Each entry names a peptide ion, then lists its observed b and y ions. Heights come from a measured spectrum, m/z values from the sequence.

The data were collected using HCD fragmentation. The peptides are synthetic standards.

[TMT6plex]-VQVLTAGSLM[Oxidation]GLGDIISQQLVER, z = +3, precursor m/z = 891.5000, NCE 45
(175.119, 71) [y1]
(304.162, 18) [y2]
(329.239, 35) [b1]
(403.230, 19) [y3]
(457.297, 93) [b2]
(516.314, 16) [y4]
(556.366, 100) [b3]
(644.373, 11) [y5]
(669.450, 95) [b4]
(770.497, 69) [b5]
(772.431, 12) [y6]
(841.534, 35) [b6]
(859.463, 54) [y7]
(898.556, 49) [b7]
(972.547, 48) [y8]
(985.588, 56) [b8]
(1085.631, 36) [y9]
(1098.672, 10) [b9]
(1200.658, 16) [y10]
(1257.680, 49) [y11]
(1370.764, 4) [y12]
(1427.785, 18) [y13]

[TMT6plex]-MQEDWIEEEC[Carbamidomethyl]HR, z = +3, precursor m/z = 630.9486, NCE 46
(175.119, 33) [y1]
(312.178, 8) [y2]
(361.211, 31) [b1]
(472.209, 11) [y3]
(489.269, 26) [b2]
(601.251, 9) [y4]
(618.312, 18) [b3]
(730.294, 9) [y5]
(733.339, 100) [b4]
(859.336, 14) [y6]
(919.418, 5) [b5]
(972.420, 3) [y7]

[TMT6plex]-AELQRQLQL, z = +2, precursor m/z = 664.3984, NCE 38
(132.102, 6) [y1]
(260.160, 21) [y2]
(301.207, 43) [b1]
(373.245, 4) [y3]
(393.235, 4) [y6 2+]
(414.250, 74) [b5 2+]
(430.250, 74) [b2]
(478.280, 43) [b6 2+]
(534.822, 38) [b7 2+]
(543.334, 81) [b3]
(598.851, 100) [b8 2+]
(657.404, 13) [y5]
(671.393, 68) [b4]
(785.463, 36) [y6]
(827.494, 13) [b5]
(898.547, 34) [y7]
(955.552, 2) [b6]
(1027.589, 26) [y8]
(1068.636, 4) [b7]

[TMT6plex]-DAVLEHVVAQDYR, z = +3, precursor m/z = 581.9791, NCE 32
(175.119, 4) [y1]
(338.182, 12) [y2]
(447.748, 19) [b6 2+]
(494.254, 2) [y8 2+]
(497.282, 6) [b7 2+]
(515.303, 2) [b3]
(546.816, 3) [b8 2+]
(582.335, 100) [b9 2+]
(628.387, 3) [b4]
(652.305, 4) [y5]
(703.878, 4) [b11 2+]
(751.373, 9) [y6]
(757.429, 11) [b5]
(850.442, 3) [y7]

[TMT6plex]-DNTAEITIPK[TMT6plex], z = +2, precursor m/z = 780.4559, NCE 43
(345.197, 77) [b1]
(376.276, 15) [y1]
(459.240, 9) [b2]
(473.328, 100) [y2]
(560.288, 9) [b3]
(586.413, 6) [y3]
(631.325, 12) [b4]
(687.460, 5) [y4]
(760.367, 31) [b5]
(800.544, 2) [y5]
(873.452, 14) [b6]
(974.499, 12) [b7]
(1087.583, 3) [b8]
(1215.715, 1) [y9]

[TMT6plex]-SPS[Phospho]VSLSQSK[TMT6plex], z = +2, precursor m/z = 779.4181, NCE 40
(317.202, 100) [b1]
(376.276, 38) [y1]
(414.255, 5) [b2]
(463.308, 40) [y2]
(591.366, 23) [y3]
(678.398, 42) [y4]
(791.482, 14) [y5]
(878.514, 23) [y6]
(977.583, 5) [y7]

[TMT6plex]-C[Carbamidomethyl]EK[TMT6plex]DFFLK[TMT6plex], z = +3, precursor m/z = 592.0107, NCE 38
(376.276, 31) [y1]
(390.201, 11) [b1]
(438.754, 5) [b3 2+]
(489.360, 22) [y2]
(496.268, 100) [b4 2+]
(519.243, 9) [b2]
(569.802, 20) [b5 2+]
(628.394, 12) [y6 2+]
(636.428, 15) [y3]
(643.336, 22) [b6 2+]
(692.916, 8) [y7 2+]
(699.878, 13) [b7 2+]
(783.497, 30) [y4]
(898.524, 5) [y5]
(991.528, 4) [b4]
(1138.597, 1) [b5]
(1285.665, 1) [b6]

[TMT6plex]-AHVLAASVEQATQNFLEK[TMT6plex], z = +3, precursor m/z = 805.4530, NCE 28
(269.171, 3) [b3 2+]
(301.207, 3) [b1]
(325.713, 9) [b4 2+]
(361.232, 24) [b5 2+]
(376.276, 66) [y1]
(383.239, 1) [y4 2+]
(396.750, 29) [b6 2+]
(438.266, 8) [b2]
(440.260, 48) [y5 2+]
(489.800, 6) [b8 2+]
(504.290, 7) [y6 2+]
(505.318, 90) [y2]
(537.335, 15) [b3]
(554.322, 69) [b9 2+]
(554.814, 46) [y7 2+]
(590.332, 3) [y8 2+]
(618.351, 74) [b10 2+]
(618.402, 77) [y3]
(650.419, 20) [b4]
(653.869, 94) [b11 2+]
(654.361, 59) [y9 2+]
(704.393, 31) [b12 2+]
(718.883, 3) [y10 2+]
(721.456, 18) [b5]
(765.471, 59) [y4]
(768.417, 23) [y11 2+]
(792.493, 30) [b6]
(811.933, 3) [y12 2+]
(825.444, 37) [b14 2+]
(879.514, 100) [y5]
(898.978, 55) [b15 2+]
(955.520, 7) [b16 2+]
(978.593, 13) [b8]
(1007.572, 32) [y6]
(1020.042, 6) [b17 2+]
(1107.636, 27) [b9]
(1108.620, 53) [y7]
(1179.657, 19) [y8]
(1235.695, 14) [b10]
(1306.732, 14) [b11]
(1307.716, 17) [y9]
(1407.779, 4) [b12]
(1436.758, 7) [y10]
(1535.827, 2) [y11]

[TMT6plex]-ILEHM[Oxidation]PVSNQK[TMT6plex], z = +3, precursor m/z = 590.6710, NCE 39
(343.254, 16) [b1]
(361.724, 100) [b4 2+]
(376.276, 26) [y1]
(402.742, 1) [y5 2+]
(435.241, 31) [b5 2+]
(451.269, 8) [y6 2+]
(456.338, 18) [b2]
(483.768, 1) [b6 2+]
(504.334, 17) [y2]
(533.302, 1) [b7 2+]
(585.381, 99) [b3]
(618.377, 17) [y3]
(705.409, 58) [y4]
(722.440, 31) [b4]
(804.478, 7) [y5]
(869.475, 4) [b5]
(901.530, 24) [y6]

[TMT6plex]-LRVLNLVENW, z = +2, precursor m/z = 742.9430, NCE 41
(205.097, 23) [y1]
(319.140, 14) [y2]
(343.254, 11) [b1]
(413.279, 100) [b5 2+]
(469.821, 79) [b6 2+]
(499.355, 15) [b2]
(519.355, 51) [b7 2+]
(583.877, 48) [b8 2+]
(640.898, 14) [b9 2+]
(711.508, 9) [b4]
(825.551, 89) [b5]
(938.635, 65) [b6]
(1037.703, 26) [b7]
(1166.746, 28) [b8]
(1280.789, 15) [b9]

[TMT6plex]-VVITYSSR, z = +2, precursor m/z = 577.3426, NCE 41
(175.119, 90) [y1]
(262.151, 17) [y2]
(329.239, 97) [b1]
(349.183, 15) [y3]
(428.307, 100) [b2]
(512.246, 17) [y4]
(541.391, 80) [b3]
(613.294, 26) [y5]
(642.439, 82) [b4]
(726.378, 31) [y6]
(805.502, 16) [b5]
(825.446, 73) [y7]
(892.534, 10) [b6]